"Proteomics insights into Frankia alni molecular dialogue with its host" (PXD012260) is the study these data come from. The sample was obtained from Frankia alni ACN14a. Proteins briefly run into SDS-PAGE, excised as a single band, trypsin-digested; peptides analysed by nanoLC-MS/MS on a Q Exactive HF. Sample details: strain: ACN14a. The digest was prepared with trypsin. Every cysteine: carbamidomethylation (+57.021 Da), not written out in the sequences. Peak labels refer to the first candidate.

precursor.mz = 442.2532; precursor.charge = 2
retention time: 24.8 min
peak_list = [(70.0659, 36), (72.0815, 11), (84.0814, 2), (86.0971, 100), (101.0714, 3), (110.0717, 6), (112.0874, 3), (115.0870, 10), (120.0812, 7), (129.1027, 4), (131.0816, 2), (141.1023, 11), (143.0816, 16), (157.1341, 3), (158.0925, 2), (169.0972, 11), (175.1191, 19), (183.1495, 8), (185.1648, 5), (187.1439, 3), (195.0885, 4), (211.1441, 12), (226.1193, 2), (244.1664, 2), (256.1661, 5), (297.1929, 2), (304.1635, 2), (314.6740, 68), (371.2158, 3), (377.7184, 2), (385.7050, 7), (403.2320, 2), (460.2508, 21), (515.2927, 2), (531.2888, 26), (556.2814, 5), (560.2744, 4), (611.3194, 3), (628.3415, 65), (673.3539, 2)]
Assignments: {"70.0659": "imm P", "72.0815": "imm V", "86.0971": "imm L/I", "112.0874": "imm R-NH3", "115.0870": "a2", "141.1023": "internal PA-CO", "143.0816": "b2", "158.0925": "y1-NH3", "169.0972": "internal PA", "175.1191": "y1", "183.1495": "internal LP-CO", "211.1441": "internal LP", "226.1193": "internal PAG", "256.1661": "b3", "304.1635": "y2", "314.6740": "y6²⁺", "371.2158": "y7²⁺", "403.2320": "y3", "460.2508": "y4", "531.2888": "y5", "611.3194": "y6-NH3", "628.3415": "y6"}
Sequence: AALPAGVER
Certainty: confident
Mods: none
Theoretical neutral mass: 882.4923 Da
Backbone bonds with an ion: 7 of 8
Neutral mass: 882.492 Da
Order not shown by the fragments: none